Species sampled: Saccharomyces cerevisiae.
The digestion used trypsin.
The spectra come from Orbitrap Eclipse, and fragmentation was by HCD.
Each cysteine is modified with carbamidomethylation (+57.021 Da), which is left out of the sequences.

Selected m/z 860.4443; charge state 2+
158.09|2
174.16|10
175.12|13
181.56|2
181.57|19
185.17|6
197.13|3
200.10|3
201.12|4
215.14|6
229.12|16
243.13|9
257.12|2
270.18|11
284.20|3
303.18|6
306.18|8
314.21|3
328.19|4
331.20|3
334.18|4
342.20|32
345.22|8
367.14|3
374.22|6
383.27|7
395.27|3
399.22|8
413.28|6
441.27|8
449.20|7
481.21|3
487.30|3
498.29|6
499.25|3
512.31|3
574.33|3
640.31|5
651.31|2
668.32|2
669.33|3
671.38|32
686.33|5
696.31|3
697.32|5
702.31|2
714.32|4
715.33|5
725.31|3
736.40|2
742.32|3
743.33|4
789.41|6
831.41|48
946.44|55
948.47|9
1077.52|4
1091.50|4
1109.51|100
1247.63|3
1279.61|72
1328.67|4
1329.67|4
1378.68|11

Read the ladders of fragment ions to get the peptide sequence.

The neutral mass is 1718.874 Da for the 2+ precursor at m/z 860.4443.

y ladder (C-terminus first), start = water + proton (19.018):
y1 175.12: +156.10 = R
y2 303.18: +128.06 = Q
y3 374.22: +71.04 = A
y4 487.30: +113.08 = L/I
y5 574.33: +87.03 = S
y6 671.38: +97.05 = P
y7 831.41: +160.03 = C(+57.02)
y8 946.44: +115.03 = D
y9 1109.51: +163.07 = Y
y? 1279.61: +170.10 = a gap, perhaps A + V, or G + L/I
y? 1378.68: +99.07 = V
From the final y ion to the whole peptide (MH+): 341.20 = residues left unassigned

The b ladder begins at 1.007 (a proton) and is read from the N-terminus:
b2 229.12: +228.11 = a gap, perhaps D + L/I, or E + V, or M + P
b3 342.20: +113.08 = L/I
b4 441.27: +99.07 = V

Result: [228.11 Da]LV[170.10 Da]YDCPSLAQR, incomplete where a mass is shown. Read L as L or I.

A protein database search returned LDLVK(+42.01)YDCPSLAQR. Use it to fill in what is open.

228.11 Da is LD, whose residues add up to 228.111.
170.10 Da is K(+42.01), whose residues add up to 170.106.
The whole peptide comes to 1718.866 Da, against 1718.874 measured.

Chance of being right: 99%
Explained peaks: 175.12 = y1, 303.18 = y2, 374.22 = y3, 487.30 = y4, 574.33 = y5, 671.38 = y6, 831.41 = y7, 946.44 = y8, 1109.51 = y9, 1279.61 = y10, 640.31 = y10(2+), 1378.68 = y11, 229.12 = b2, 342.20 = b3, 441.27 = b4, 158.09 = y1-17, 1091.50 = y9-18, 201.12 = a2, 314.21 = a3, 413.28 = a4, 200.10 = internal-AQ, 270.18 = internal-VK(+42.01), 306.18 = internal-K(+42.01)Y-28, 328.19 = internal-DLV, 334.18 = internal-K(+42.01)Y, 383.27 = internal-LVK(+42.01), 449.20 = internal-K(+42.01)YD, 498.29 = internal-DLVK(+42.01)